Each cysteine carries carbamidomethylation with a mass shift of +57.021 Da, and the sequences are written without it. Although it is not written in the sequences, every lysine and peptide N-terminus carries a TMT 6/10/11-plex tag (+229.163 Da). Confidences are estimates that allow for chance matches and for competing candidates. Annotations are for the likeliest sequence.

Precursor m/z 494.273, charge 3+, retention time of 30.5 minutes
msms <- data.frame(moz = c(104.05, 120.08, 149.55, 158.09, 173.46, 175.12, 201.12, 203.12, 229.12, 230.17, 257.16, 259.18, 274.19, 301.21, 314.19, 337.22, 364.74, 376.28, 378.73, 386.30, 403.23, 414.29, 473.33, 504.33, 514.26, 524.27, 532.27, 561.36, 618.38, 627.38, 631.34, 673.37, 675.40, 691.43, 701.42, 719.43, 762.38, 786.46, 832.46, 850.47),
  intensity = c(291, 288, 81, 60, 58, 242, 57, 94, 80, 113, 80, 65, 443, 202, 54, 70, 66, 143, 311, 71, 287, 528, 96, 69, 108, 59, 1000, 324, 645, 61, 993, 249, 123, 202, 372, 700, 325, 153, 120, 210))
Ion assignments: y(1) +R = 175.12; y(2) +V = 274.19; y(3) +E = 403.23; y(4) +E = 532.27; y(5) +V = 631.34; y(6) +M = 762.38; b(1) +A = 301.21; b(2) +L = 414.29; b(3) +F = 561.36; b(4) +G = 618.38; b(5) +T = 719.43; b(6) +M = 850.47; y(1)-NH3 = 158.09; y(2)-NH3 = 257.16; y(4)-H2O = 514.26; b(5)-H2O = 701.42; b(6)-H2O = 832.46; a(2) = 386.30; a(5) = 691.43; int VE-CO = 201.12; int VE = 229.12; Imm-M = 104.05; Imm-F = 120.08; tag ion = 230.17
Possible sequences:
1. ALFGTMVEEVR | firm
Formula: C63[13C]4H110N15[15N]O19S | Calculated monoisotopic mass: 1479.7958 Da | Taxon: Homo sapiens | Order taken from the database: none

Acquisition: The biological source of the sample is Homo sapiens. Protein cleavage by trypsin. Data were collected with HCD fragmentation on Orbitrap Fusion.